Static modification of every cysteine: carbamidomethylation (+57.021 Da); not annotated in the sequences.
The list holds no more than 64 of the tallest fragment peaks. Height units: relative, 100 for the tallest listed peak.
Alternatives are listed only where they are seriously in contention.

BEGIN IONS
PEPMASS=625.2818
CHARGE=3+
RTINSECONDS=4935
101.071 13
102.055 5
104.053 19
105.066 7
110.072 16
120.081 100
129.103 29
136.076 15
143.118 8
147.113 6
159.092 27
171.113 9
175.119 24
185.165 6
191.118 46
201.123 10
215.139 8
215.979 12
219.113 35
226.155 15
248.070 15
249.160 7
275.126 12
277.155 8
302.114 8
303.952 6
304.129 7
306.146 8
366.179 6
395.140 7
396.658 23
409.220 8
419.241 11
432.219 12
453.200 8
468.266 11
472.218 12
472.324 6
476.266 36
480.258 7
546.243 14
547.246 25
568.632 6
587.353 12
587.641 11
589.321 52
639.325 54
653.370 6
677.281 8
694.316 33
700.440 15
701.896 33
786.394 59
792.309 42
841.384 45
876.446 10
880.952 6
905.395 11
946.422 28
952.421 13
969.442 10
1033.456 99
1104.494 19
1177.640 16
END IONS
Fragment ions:
imm F	120.081
b9	1033.456
y6	841.384
b7	792.309
y5	694.316
y4	547.246
y1	175.119
b7^2+	396.658
imm M	104.053
imm H	110.072
b5	546.243
y7-17	952.421
imm Q	101.071
y3	432.219
b2	275.126
b8	905.395
y7	969.442
b8^2+	453.200
b6	677.281
imm E	102.055
Proposed peptide: HHGDVMDLQFFDQER
How sure: confident, 99%
Modifications: none
Error: +1.2 ppm
Intensity explained: 42%
Source protein: Nucleoporin Nup43 (Nup43, P59235)
Position in protein: 73-87

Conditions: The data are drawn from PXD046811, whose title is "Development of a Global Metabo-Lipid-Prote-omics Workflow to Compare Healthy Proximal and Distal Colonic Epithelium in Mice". The sample was taken from Mus musculus. Conditions of this sample: genotype: wild type; health: healthy. enzyme=trypsin. MS/MS on Q Exactive HF-X, fragmentation by HCD.